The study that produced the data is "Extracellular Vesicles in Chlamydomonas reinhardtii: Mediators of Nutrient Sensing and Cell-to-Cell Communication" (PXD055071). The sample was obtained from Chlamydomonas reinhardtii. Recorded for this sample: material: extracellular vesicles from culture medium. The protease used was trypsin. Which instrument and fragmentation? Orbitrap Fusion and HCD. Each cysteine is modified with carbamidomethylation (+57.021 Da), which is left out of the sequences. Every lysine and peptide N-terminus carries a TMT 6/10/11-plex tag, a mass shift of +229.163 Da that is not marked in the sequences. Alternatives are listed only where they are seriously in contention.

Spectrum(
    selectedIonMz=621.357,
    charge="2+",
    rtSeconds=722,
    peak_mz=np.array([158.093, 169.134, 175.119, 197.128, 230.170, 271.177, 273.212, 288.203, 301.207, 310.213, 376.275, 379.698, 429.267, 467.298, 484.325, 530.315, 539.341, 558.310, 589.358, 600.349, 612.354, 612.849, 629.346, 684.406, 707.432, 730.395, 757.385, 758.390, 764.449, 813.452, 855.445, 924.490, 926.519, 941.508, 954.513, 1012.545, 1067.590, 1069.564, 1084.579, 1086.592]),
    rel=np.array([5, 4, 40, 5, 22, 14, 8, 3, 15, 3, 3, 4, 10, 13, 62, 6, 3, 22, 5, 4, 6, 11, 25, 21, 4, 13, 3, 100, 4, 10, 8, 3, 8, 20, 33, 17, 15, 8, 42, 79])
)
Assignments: 758.390 is b5, 484.325 is y4, 175.119 is y1, 954.513 is b7, 629.346 is b4, 558.310 is b3, 230.170 is whole tag, 684.406 is y6, 941.508 is y8, 1067.590 is b8, 301.207 is b1, 271.177 is y2-NH3, 730.395 is a5, 467.298 is y4-NH3, 612.849 is prec-NH3++, 429.267 is b2, 813.452 is y7, 273.212 is a1, 855.445 is b6, 926.519 is a7, 612.354 is prec-H2O++, 530.315 is a3, 197.128 is internal PV, 158.093 is y1-NH3, 169.134 is internal PV-CO, 288.203 is y2, 310.213 is internal PVL
Best hit: AQEAEPVLR
Estimated confidence: 0.99
Modifications: only the fixed ones
Molecular formula: C51[13C]4H93N14[15N]O17
Monoisotopic mass: 1240.6978 Da
Intensity explained: 74%
Backbone bonds with an ion: 8 of 8
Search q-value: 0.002
Protein: AAA+ ATPase domain-containing protein (CHLRE_17g747247v5, A0A2K3CS49)
Taxon: Chlamydomonas reinhardtii
Neutral mass: 1240.699 Da